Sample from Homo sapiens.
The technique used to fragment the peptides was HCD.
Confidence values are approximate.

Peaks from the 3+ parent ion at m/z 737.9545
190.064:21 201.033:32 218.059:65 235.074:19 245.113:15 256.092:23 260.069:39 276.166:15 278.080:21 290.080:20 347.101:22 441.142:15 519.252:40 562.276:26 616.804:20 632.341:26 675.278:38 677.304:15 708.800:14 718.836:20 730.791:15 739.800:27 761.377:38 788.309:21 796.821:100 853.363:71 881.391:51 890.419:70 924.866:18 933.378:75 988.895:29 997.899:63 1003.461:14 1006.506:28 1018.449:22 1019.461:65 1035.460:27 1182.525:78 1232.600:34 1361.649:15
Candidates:
* GC[Carbamidomethyl]EC[Carbamidomethyl]LNESDEHGFDNC[Carbamidomethyl]LR: 99%
Share of listed intensity explained: 51% | Backbone bonds with an ion: 10 of 17 | Source protein: Thioredoxin-like protein 1 (TXNL1, O43396) | Residues: 134-151 | Species: Homo sapiens | Stretches of unproven order: G1-C2, S8-E10, G12-F13, N15-R18
Marked peaks:
ion	m/z
y4	562.276
y5	677.304
y7	881.391
y8	1018.449
y11++	675.278
y12++	739.800
y13++	796.821
y14++	853.363
y15++	933.378
y16++	997.899
b2	218.059
b3	347.101
y12-H2O++	730.791
y13-NH3++	788.309
y15-NH3++	924.866
y16-H2O++	988.895
a2	190.064
internal C[Carbamidomethyl]E	290.080